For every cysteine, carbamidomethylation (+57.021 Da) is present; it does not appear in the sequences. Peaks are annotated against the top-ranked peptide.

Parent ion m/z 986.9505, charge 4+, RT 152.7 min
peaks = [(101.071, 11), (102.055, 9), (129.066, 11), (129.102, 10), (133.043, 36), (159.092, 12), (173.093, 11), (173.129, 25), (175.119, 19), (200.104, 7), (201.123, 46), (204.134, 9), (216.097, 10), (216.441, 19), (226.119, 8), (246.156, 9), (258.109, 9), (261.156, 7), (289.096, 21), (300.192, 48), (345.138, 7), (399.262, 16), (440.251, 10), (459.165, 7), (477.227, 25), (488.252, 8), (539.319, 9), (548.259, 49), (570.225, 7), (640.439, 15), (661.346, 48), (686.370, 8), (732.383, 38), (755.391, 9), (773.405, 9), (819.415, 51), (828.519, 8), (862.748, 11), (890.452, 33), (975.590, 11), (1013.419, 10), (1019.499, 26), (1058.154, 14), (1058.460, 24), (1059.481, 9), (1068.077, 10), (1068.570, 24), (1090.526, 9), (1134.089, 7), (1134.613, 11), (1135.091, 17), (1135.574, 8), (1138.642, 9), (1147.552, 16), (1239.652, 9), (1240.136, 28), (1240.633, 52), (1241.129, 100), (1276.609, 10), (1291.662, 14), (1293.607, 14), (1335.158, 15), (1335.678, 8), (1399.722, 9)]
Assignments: 175.119 y1+ | 246.156 y2+ | 477.227 y4+ | 548.259 y5+ | 661.346 y6+ | 732.383 y7+ | 819.415 y8+ | 890.452 y9+ | 1019.499 y10+ | 1090.526 y11+ | 1147.552 y12+ | 201.123 b2+ | 300.192 b3+ | 399.262 b4+ | 686.370 b7+ | 773.405 b8+ | 539.319 b6-H2O+ | 755.391 b8-H2O+ | 173.129 a2+ | 129.066 internal-GA | 258.109 internal-EGA | 570.225 internal-PPEMD | 101.071 imm. Q | 102.055 imm. E | 133.043 imm. C(cam) | 159.092 imm. W
Interpretation: TVVVSAESPPEMDESTCPSHQTWLEGAEASALACAAR
Posterior probability: 0.90
Chemical formula: C164H258N46O61S3
Precursor error: +1.7 ppm
Source protein: Intercellular adhesion molecule 5 (ICAM5, Q9UMF0)
Residues: 657-693
Measured neutral mass: 3943.773 Da
Residues the ladder does not order: T1-V2, S5-E7, P9-E25, C34-A35

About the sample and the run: Species sampled: Homo sapiens. Experimental condition: material: brain tissue; clinical group: idiopathic Parkinson's disease. Digestion of the proteins employed trypsin. Mass spectrometer: Q Exactive HF. Fragmentation method: HCD.